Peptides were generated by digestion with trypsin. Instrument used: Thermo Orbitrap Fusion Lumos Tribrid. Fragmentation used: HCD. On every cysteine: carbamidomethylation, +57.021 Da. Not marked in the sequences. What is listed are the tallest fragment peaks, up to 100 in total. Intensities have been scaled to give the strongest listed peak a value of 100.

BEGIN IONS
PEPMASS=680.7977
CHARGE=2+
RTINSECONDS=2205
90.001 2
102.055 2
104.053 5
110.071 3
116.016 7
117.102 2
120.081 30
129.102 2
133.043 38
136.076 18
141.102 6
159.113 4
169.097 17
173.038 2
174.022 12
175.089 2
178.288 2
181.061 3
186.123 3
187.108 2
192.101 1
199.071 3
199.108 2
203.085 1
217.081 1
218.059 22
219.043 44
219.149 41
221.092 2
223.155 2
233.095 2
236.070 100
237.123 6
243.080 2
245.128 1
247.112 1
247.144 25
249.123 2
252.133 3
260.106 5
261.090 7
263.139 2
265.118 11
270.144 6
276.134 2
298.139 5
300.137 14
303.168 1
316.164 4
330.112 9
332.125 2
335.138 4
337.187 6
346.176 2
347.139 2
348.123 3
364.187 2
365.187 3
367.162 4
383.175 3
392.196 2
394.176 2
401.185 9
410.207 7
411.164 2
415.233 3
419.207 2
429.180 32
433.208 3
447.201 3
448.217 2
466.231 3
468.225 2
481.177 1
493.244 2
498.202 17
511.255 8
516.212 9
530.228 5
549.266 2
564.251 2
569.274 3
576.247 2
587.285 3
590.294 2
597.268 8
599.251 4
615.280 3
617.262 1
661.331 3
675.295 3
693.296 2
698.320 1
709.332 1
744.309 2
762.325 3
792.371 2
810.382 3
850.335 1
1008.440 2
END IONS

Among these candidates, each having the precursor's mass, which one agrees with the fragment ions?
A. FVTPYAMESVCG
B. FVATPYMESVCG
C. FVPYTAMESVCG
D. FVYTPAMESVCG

Choose D, FVYTPAMESVCG. Matched b and y fragment ions: 4 for A, 4 for B, 4 for C and 7 for D.

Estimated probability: 0.99
Peak annotations: 236.07 (y2), 335.14 (y3), 850.34 (y8), 247.14 (b2), 410.21 (b3), 511.26 (b4), 810.38 (b7), 218.06 (y2-H2O), 392.20 (b3-H2O), 493.24 (b4-H2O), 590.29 (b5-H2O), 661.33 (b6-H2O), 792.37 (b7-H2O), 1008.44 (b9-H2O), 219.15 (a2), 252.13 (internal TPA-H2O), 270.14 (internal TPA), 300.14 (internal PAM), 330.11 (internal MES-H2O), 332.13 (internal AME), 346.18 (internal VYT-H2O), 347.14 (internal SVC), 348.12 (internal MES), 364.19 (internal VYT), 401.19 (internal TPAM), 429.18 (internal PAME), 433.21 (internal YTPA), 516.21 (internal PAMES), 615.28 (internal PAMESV), 102.06 (Imm-E), 104.05 (Imm-M), 120.08 (Imm-F), 133.04 (Imm-C(cam)), 136.08 (Imm-Y)